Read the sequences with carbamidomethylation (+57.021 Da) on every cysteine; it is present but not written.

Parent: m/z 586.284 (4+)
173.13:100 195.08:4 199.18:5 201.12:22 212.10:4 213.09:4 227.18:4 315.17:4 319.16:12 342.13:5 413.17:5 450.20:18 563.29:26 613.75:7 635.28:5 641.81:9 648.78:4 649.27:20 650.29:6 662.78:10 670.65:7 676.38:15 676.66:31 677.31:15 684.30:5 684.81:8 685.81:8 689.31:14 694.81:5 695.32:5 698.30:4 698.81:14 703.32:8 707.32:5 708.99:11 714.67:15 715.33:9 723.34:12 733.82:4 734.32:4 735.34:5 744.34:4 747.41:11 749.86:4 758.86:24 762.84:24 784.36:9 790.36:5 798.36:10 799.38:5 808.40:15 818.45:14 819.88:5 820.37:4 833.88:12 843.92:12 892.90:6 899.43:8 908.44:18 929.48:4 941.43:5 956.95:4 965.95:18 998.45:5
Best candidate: no confident match
Observed mass: 2341.107 Da

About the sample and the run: The origin of the sample is Homo sapiens. The proteins underwent trypsin digestion. For these measurements the instrument was Orbitrap Fusion and fragmentation was done by HCD.